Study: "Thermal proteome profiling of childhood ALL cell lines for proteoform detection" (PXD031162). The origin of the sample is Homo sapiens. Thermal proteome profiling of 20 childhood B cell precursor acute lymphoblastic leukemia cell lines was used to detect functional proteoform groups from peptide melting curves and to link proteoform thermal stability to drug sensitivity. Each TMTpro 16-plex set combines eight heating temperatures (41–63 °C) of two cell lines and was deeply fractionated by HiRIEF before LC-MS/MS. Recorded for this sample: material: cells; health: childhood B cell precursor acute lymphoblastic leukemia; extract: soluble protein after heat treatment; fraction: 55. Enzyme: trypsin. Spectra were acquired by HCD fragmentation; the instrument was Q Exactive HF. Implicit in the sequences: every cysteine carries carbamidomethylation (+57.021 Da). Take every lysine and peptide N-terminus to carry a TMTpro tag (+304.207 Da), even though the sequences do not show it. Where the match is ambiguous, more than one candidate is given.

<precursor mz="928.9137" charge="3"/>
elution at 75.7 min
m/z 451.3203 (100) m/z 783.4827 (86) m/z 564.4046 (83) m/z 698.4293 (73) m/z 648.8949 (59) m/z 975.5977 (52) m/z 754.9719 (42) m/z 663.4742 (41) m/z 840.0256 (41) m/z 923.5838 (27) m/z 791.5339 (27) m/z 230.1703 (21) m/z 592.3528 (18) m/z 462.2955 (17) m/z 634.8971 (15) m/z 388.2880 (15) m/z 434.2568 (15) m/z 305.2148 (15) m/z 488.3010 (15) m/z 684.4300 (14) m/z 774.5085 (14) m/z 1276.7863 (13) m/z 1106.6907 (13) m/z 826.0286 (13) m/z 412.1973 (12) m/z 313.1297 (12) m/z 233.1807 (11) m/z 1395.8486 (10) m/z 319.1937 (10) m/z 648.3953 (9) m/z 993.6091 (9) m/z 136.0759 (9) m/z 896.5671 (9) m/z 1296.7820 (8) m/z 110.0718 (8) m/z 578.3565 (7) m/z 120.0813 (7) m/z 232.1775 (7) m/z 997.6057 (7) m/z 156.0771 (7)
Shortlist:
- EGKPYLVLGLLW[+15.9949]QVIK, probability 0.90
PTMs: oxidation on W12
Formula: C115[13C]21H221N23[15N]6O31
Precursor mass error: +2.1 ppm
Protein match: Plastin-2 (LCP1, P13796)
Protein's organism: Homo sapiens
Neutral mass: 2783.719 Da
Order not fixed by the main ion series: G2-K3, P4-Y5
Ions assigned: 136.0759 [imm. Y] | 305.2148 [tag ion] | 434.2568 [b1] | 451.3203 [y1] | 462.2955 [b3^2] | 564.4046 [y2] | 592.3528 [b5^2] | 648.8949 [b6^2] | 663.4742 [y3] | 698.4293 [b7^2] | 754.9719 [b8^2] | 774.5085 [y4-17] | 783.4827 [b9^2] | 791.5339 [y4] | 840.0256 [b10^2] | 896.5671 [b11^2] | 923.5838 [b3] | 993.6091 [y5] | 997.6057 [b12^2] | 1106.6907 [y6] | 1276.7863 [y8] | 1296.7820 [b6] | 1395.8486 [b7]